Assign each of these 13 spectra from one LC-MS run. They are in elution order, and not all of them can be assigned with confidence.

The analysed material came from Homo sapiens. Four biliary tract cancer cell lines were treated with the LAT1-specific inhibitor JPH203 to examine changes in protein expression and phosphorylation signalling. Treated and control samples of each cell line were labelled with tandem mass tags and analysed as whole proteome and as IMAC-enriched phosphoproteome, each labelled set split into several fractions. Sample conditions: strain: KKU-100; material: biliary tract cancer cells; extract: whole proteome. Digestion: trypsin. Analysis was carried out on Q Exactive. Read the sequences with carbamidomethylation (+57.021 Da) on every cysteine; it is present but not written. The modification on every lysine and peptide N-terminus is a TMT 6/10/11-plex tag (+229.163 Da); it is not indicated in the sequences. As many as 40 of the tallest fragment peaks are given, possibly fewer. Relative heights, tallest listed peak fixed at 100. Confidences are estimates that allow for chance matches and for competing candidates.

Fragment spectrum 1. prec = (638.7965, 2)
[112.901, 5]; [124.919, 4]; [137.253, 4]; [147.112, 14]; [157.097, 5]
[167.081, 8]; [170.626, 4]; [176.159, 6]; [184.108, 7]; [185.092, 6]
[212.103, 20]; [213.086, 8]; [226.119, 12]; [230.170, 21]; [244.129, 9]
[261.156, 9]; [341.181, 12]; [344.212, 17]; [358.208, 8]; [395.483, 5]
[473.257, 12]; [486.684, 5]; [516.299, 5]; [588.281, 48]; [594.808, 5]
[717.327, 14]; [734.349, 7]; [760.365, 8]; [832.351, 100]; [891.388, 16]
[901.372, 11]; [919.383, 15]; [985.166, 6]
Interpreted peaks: nothing assigned
Best match: no peptide assigned

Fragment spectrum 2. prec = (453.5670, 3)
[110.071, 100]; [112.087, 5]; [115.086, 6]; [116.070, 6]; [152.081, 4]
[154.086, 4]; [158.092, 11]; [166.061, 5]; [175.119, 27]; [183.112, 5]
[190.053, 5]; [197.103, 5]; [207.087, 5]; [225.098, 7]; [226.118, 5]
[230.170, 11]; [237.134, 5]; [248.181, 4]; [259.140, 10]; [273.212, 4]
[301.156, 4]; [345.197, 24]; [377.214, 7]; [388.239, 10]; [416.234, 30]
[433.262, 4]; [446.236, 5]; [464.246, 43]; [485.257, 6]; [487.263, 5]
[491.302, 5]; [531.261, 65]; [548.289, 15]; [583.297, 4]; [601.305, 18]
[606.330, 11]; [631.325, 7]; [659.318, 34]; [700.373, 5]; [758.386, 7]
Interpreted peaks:
175.119 y1
377.214 y3
464.246 y4
601.305 y5
301.156 y5^2
700.373 y6
345.197 b1
416.234 b2
531.261 b3
659.318 b4
758.386 b5
158.092 y1-17
259.140 y2-17
446.236 y4-18
583.297 y5-18
388.239 a2
631.325 a4
197.103 int(HS-28)
207.087 int(HS-18)
225.098 int(HS)
237.134 int(VH)
110.071 imm H
112.087 imm R-17
230.170 cleaved tag
Best match: DAN[+0.9840]QVHSTTR
Confidence in the match: 0.99

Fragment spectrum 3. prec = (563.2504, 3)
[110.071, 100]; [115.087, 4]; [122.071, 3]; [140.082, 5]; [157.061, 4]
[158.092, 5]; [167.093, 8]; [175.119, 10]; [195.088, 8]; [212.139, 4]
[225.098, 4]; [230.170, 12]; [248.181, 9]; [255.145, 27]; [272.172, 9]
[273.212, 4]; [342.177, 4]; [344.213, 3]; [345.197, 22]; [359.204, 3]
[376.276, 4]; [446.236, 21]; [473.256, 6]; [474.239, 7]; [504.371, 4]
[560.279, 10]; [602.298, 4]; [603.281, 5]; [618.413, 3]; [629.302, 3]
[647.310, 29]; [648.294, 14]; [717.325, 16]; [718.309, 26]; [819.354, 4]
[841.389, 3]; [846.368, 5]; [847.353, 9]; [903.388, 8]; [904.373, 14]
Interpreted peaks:
175.119 y1
272.172 y2
359.204 y3
446.236 y4
560.279 y5
647.310 y6
841.389 y8
345.197 b1
474.239 b2
603.281 b3
718.309 b4
847.353 b5
904.373 b6
158.092 y1-17
255.145 y2-17
342.177 y3-17
629.302 y6-18
819.354 a5
167.093 int(GH-28)
195.088 int(GH)
225.098 int(HS)
110.071 imm H
230.170 cleaved tag
Best match: N[+0.9840]EEDEGHSNSSPR
Confidence in the match: 0.95

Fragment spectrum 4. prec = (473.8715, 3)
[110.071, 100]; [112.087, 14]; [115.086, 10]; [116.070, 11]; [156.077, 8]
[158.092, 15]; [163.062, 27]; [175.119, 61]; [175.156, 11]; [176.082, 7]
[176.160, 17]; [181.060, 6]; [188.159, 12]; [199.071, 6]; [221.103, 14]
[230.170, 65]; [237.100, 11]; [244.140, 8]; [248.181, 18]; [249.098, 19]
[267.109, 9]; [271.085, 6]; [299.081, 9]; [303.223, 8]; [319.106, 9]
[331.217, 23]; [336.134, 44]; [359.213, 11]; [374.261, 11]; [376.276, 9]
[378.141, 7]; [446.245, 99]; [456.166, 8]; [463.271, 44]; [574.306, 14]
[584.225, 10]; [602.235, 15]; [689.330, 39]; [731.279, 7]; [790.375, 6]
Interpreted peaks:
336.134 y2
237.100 y3^2
602.235 y4
731.279 y5
331.217 b1
446.245 b2
574.306 b3
689.330 b4
158.092 y1-18
319.106 y2-17
456.166 y3-17
584.225 y4-18
303.223 a1
249.098 int(EH-18)
267.109 int(EH)
110.071 imm H
230.170 cleaved tag
Best match: TDQDEEHCR[+0.9840]
Confidence in the match: 0.90

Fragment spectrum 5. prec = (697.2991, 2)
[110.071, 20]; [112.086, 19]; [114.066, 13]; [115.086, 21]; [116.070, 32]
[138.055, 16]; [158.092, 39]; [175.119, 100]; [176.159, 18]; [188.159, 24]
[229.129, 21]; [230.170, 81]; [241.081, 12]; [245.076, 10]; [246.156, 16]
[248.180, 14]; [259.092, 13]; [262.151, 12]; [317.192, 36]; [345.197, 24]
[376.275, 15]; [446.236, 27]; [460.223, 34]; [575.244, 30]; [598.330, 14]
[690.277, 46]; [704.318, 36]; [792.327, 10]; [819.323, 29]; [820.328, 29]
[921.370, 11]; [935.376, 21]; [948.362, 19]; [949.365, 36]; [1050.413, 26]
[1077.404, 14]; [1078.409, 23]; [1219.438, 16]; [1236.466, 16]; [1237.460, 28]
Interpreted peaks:
175.119 y1
246.156 y2
317.192 y3
446.236 y4
704.318 y6
345.197 b1
460.223 b2
575.244 b3
690.277 b4
819.323 b5
948.362 b6
1077.404 b7
158.092 y1-17
229.129 y2-17
241.081 int(EE-18)
245.076 int(DE)
259.092 int(EE)
112.086 imm R-17
230.170 cleaved tag
820.328 b5 iso1
Best match: N[+0.9840]DDDEEEAAR
Confidence in the match: 0.99

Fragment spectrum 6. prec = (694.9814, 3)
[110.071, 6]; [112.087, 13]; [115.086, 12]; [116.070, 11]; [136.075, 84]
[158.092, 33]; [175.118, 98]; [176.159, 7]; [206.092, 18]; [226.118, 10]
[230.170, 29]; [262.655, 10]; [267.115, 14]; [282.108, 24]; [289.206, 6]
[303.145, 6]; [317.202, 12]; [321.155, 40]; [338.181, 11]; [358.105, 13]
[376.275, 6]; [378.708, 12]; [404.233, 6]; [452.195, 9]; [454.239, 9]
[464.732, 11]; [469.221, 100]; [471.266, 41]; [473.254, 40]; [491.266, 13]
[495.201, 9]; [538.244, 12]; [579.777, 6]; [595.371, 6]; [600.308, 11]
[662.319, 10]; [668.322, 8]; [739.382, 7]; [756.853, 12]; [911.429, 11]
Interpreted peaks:
175.118 y1
471.266 y4
600.308 y5
378.708 y6^2
464.732 y8^2
579.777 y10^2
756.853 y14^2
317.202 b1
404.233 b2
158.092 y1-17
454.239 y4-17
739.382 y6-17
911.429 y8-17
473.254 b3-98
289.206 a1
662.319 parent-98^3
226.118 int(PQ)
112.087 imm R-17
230.170 cleaved tag
Best match: SSS[+79.9663]PAGETEGDREPQAR
Confidence in the match: 0.98

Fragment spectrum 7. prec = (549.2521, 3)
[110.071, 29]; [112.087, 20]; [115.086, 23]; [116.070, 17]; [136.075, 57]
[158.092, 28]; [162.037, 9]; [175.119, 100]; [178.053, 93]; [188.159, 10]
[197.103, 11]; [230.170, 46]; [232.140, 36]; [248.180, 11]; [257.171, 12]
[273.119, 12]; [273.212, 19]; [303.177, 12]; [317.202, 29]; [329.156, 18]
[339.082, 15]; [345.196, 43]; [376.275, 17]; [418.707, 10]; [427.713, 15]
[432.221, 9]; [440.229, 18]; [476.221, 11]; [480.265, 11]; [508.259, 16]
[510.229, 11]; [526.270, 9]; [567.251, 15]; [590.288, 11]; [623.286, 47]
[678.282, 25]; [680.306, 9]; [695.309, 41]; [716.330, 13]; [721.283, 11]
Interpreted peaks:
175.119 y1
510.229 y4
567.251 y5
695.309 y6
345.196 b1
508.259 b2
623.286 b3
680.306 b4
418.707 b5^2
476.221 b6^2
158.092 y1-17
273.119 y2-17
678.282 y6-17
317.202 a1
480.265 a2
329.156 int(N[+0.9840]GR)
112.087 imm R-17
136.075 imm Y
230.170 cleaved tag
Best match: DYN[+0.9840]GRN[+0.9840]QGGYDR
Confidence in the match: 0.99

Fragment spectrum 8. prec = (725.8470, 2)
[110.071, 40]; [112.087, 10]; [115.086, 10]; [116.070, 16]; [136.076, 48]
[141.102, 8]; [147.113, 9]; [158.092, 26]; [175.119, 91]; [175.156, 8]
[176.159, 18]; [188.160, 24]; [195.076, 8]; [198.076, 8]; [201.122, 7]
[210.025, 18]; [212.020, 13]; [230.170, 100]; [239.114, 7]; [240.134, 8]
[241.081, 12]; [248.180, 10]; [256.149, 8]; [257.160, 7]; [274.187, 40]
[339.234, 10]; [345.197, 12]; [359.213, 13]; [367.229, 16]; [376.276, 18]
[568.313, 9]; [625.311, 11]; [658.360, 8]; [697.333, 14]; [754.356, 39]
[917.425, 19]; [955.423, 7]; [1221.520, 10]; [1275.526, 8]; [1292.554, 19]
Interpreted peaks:
175.119 y1
274.187 y2
697.333 y5
955.423 y7
367.229 b1
625.311 b3
754.356 b4
917.425 b5
158.092 y1-17
257.160 y2-17
339.234 a1
110.071 imm H
112.087 imm R-17
136.076 imm Y
230.170 cleaved tag
Best match: HEQ[+0.9840]EYMEVR
Confidence in the match: 0.99

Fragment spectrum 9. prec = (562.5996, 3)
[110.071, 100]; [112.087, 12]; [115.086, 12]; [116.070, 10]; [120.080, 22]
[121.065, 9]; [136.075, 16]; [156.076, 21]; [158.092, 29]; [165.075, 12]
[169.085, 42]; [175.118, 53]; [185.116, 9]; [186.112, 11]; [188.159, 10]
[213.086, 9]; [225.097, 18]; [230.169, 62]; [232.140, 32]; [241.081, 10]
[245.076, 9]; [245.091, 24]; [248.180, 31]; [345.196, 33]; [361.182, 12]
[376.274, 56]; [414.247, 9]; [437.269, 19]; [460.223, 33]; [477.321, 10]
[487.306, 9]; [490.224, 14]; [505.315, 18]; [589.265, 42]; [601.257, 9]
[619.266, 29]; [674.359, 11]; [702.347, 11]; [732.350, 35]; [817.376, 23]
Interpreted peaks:
175.118 y1
232.140 y2
361.182 y3
490.224 y4
619.266 y5
732.350 y6
345.196 b1
460.223 b2
589.265 b3
702.347 b4
817.376 b5
158.092 y1-17
601.257 y5-18
245.076 int(DE)
110.071 imm H
112.087 imm R-17
230.169 cleaved tag
Best match: N[+0.9840]DELN[+0.9840]HLEEEGR
Confidence in the match: 0.99

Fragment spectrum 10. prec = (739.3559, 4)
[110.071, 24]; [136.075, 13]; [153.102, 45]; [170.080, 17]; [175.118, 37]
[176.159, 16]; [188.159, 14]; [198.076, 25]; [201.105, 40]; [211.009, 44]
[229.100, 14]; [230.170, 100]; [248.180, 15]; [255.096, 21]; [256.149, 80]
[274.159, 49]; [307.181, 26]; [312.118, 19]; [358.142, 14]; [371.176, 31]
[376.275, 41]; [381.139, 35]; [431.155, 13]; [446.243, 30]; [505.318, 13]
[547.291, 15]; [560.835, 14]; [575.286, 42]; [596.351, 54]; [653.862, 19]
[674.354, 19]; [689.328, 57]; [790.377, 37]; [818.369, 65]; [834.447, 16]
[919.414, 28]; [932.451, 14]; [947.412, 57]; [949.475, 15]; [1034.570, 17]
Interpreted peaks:
376.275 y1
505.318 y2
560.835 y5^2
596.351 y6^2
653.862 y7^2
446.243 b2
575.286 b3
689.328 b4
818.369 b5
947.412 b6
547.291 a3
790.377 a5
919.414 a6
358.142 int(EPM)
230.170 cleaved tag
Best match: SEENEEPMETDQN[+0.9840]AKEEEK
Confidence in the match: 0.95

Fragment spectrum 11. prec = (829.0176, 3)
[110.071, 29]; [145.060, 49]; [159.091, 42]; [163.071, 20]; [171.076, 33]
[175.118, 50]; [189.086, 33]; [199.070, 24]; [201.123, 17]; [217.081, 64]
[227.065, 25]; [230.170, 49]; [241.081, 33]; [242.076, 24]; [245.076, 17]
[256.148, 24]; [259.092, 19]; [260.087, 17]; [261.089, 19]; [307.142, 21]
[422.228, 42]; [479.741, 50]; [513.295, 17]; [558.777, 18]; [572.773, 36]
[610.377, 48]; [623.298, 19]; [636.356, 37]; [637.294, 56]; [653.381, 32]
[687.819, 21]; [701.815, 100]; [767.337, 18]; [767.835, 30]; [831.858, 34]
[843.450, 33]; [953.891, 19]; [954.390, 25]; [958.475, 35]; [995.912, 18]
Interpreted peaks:
163.071 y2
843.450 b6
422.228 b6^2
958.475 b7
479.741 b7^2
572.773 b9^2
637.294 b10^2
701.815 b11^2
767.337 b12^2
831.858 b13^2
953.891 b15^2
145.060 y2-18
260.087 y3-18
513.295 b3-17
189.086 int(TD-28)
199.070 int(TD-18)
201.123 int(TV)
217.081 int(TD)
227.065 int(ED-18)
241.081 int(EE-18)
245.076 int(ED)
259.092 int(EE)
261.089 int(EM)
230.170 cleaved tag
767.835 b12^2 iso1
954.390 b15^2 iso1
Best match: RSGPTDDGEEEMEEDTVTN[+0.9840]GS
Confidence in the match: 0.90

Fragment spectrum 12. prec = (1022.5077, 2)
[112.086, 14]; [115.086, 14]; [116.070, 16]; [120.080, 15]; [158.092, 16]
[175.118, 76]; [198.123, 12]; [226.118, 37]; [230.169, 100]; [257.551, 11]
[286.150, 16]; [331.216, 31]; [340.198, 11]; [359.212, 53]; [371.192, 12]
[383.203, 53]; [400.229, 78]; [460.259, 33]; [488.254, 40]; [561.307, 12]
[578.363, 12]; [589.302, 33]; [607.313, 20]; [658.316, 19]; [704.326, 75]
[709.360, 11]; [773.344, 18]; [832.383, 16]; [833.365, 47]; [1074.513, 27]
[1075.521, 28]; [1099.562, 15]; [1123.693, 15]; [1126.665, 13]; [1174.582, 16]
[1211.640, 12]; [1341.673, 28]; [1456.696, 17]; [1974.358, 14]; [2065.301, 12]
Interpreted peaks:
175.118 y1
400.229 y3
658.316 y5
1211.640 y10
359.212 b1
488.254 b2
589.302 b3
704.326 b4
833.365 b5
1074.513 b7
158.092 y1-17
286.150 y2-17
383.203 y3-17
331.216 a1
460.259 a2
561.307 a3
198.123 int(PQ-28)
226.118 int(PQ)
371.192 int(EIQ)
112.086 imm R-17
230.169 cleaved tag
1075.521 b7 iso1
Best match: EETN[+0.9840]EIQVVNEEPQR
Confidence in the match: 0.98

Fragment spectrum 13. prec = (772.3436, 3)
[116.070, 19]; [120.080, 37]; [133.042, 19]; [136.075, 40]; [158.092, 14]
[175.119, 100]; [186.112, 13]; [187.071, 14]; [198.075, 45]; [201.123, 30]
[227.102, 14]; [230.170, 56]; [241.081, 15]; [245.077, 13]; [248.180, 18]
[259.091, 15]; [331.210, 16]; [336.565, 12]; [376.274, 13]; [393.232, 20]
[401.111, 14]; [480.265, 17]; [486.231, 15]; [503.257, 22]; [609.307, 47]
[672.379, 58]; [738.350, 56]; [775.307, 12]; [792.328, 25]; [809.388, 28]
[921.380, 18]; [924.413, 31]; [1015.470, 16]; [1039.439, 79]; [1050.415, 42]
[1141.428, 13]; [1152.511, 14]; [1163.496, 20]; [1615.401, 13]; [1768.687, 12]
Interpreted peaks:
175.119 y1
503.257 y4
792.328 y6
921.380 y7
1050.415 y8
1163.496 y9
393.232 b1
480.265 b2
609.307 b3
738.350 b4
809.388 b5
924.413 b6
1039.439 b7
158.092 y1-17
486.231 y4-17
775.307 y6-17
187.071 int(AN[+0.9840])
241.081 int(EE-18)
259.091 int(EE)
133.042 imm C(cam)
136.075 imm Y
230.170 cleaved tag
Best match: YSEEAN[+0.9840]N[+0.9840]LIEECEQAER
Confidence in the match: 0.99